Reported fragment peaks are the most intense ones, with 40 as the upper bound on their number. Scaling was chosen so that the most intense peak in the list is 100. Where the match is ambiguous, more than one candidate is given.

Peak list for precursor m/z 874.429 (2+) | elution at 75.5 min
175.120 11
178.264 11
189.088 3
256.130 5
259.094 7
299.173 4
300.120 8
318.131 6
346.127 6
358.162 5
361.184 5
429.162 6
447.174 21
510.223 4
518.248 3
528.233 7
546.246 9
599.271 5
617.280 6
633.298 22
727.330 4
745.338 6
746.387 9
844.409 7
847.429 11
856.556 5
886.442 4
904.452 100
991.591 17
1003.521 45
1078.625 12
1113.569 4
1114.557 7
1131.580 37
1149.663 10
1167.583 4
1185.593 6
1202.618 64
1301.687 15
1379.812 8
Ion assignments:
175.120: y1 +R
361.184: y3 +GE
633.298: y6 +SAN
746.387: y7 +I
847.429: y8 +T
904.452: y9 +G
1003.521: y10 +V
1131.580: y11 +Q
1202.618: y12 +A
1301.687: y13 +V
189.088: b2 +TS
318.131: b3 +E
447.174: b4 +E
546.246: b5 +V
617.280: b6 +A
745.338: b7 +Q
844.409: b8 +V
886.442: y9-H2O
1113.569: y11-H2O
1114.557: y11-NH3
1185.593: y12-NH3
300.120: b3-H2O
429.162: b4-H2O
528.233: b5-H2O
599.271: b6-H2O
727.330: b7-H2O
518.248: a5
259.094: int(EE)
299.173: int(VAQ)
346.127: int(SEE)
358.162: int(EEV)
Peptide candidates: {"TSEEVAQVGTISANGER": "99%"}
Mods: none
Calculated monoisotopic mass: 1746.8384 Da
Bond coverage: 12 of 16
Protein: Chaperonin GroEL 1 (groEL1, Q2KBZ7)
Observed mass: 1746.843 Da
Specificity: one end was not made by the enzyme

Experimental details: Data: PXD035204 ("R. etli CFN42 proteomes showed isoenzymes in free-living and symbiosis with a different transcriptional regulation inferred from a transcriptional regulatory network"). This one is from Rhizobium etli CFN 42. Recorded for this sample: strain: CFN42; material: bacteroids from root nodules; setting: symbiosis with Phaseolus vulgaris; time: 18 days post-inoculation. Cleavage enzyme: trypsin. Note that the data were acquired on LTQ with HCD fragmentation.